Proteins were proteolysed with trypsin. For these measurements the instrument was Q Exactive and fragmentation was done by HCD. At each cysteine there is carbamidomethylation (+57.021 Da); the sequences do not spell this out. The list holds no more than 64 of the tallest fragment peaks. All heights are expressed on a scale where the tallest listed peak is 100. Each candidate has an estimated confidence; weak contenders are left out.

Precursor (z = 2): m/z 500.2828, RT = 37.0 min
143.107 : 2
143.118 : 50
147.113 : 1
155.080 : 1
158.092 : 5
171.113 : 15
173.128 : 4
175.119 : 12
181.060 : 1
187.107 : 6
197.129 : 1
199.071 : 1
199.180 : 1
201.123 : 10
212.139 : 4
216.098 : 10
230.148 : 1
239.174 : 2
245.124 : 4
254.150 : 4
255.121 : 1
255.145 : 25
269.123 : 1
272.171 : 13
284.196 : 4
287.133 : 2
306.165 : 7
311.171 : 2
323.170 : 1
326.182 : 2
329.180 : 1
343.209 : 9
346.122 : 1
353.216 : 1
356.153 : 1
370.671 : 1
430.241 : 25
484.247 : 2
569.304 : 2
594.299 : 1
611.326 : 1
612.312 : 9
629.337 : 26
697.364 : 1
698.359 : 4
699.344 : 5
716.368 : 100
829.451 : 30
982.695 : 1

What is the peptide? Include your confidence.
GIISQASAPR
P(correct): 99%

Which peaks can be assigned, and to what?
175.119 is y1 | 272.171 is y2 | 343.209 is y3 | 430.241 is y4 | 629.337 is y6 | 716.368 is y7 | 829.451 is y8 | 171.113 is b2 | 284.196 is b3 | 158.092 is y1-NH3 | 255.145 is y2-NH3 | 326.182 is y3-NH3 | 484.247 is y5-NH3 | 611.326 is y6-H2O | 612.312 is y6-NH3 | 306.165 is y6-H2O++ | 698.359 is y7-H2O | 699.344 is y7-NH3 | 353.216 is b4-H2O | 143.118 is a2 | 173.128 is internal-IS-CO | 201.123 is internal-IS | 216.098 is internal-SQ | 269.123 is internal-SQA-H2O | 287.133 is internal-SQA | 311.171 is internal-ISQ-H2O | 329.180 is internal-ISQ

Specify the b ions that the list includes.
b2 and b3.

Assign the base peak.
The peak at m/z 716.368 is the ion y7, which here means the last 7 residues (SQASAPR), charge 1+.

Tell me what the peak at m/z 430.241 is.
What appears at m/z 430.241 is y4, namely the last 4 residues (SAPR), charge 1+.